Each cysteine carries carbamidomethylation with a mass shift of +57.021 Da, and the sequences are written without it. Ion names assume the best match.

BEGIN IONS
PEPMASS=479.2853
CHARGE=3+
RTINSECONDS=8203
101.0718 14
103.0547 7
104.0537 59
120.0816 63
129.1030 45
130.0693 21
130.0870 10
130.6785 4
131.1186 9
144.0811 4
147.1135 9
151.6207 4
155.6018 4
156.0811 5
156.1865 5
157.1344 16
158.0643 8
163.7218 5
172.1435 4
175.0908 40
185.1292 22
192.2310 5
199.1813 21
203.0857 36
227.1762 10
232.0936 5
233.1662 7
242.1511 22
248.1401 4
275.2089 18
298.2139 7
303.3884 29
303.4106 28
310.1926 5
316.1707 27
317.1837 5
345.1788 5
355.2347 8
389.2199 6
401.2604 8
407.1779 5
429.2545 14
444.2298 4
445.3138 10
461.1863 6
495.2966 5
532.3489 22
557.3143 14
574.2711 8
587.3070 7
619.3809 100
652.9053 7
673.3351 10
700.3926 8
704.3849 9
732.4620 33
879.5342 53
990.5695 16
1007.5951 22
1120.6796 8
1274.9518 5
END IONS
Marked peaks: y1+ at 147.1135, y2+ at 275.2089, y4+ at 445.3138, y5+ at 532.3489, y6+ at 619.3809, y6++ at 310.1926, y7+ at 732.4620, y8+ at 879.5342, y9+ at 1007.5951, y10+ at 1120.6796, y12++ at 652.9053, b2+ at 203.0857, b3+ at 316.1707, b4+ at 429.2545, b5+ at 557.3143, b6+ at 704.3849, y1-H2O+ at 129.1030, y1-NH3+ at 130.0870, y9-NH3+ at 990.5695, y9-H2O++ at 495.2966, a2+ at 175.0908, a4+ at 401.2604, int AL-CO at 157.1344, int AL at 185.1292, int LL-CO at 199.1813, int LL at 227.1762, int SSG at 232.0936, int LQ at 242.1511, int ALL at 298.2139, int ISSG at 345.1788, int LLQ at 355.2347, int LQF at 389.2199, imm. Q at 101.0718, imm. M at 104.0537, imm. F at 120.0816
Best hit: MALLQFISSGLKK, probability 99%
Precursor mass error: +5.0 ppm | Cleavages seen: 11 of 12 | Protein: Aconitate hydratase, mitochondrial (mAcon1, Q9VIE8) | Measured neutral mass: 1434.834 Da | Specificity: one end was not made by the enzyme

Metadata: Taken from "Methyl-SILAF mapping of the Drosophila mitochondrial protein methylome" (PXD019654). Sample: Drosophila melanogaster. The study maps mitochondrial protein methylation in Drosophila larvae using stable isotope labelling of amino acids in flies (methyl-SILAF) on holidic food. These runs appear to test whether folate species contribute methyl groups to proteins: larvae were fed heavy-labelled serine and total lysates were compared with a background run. Larvae grown on holidic food with light or isotope-labelled serine; total larval proteins reduced, alkylated, trypsin-digested, desalted on C18; LC-MS/MS on Q Exactive HF. Digestion enzyme: trypsin. Ions fragmented via HCD.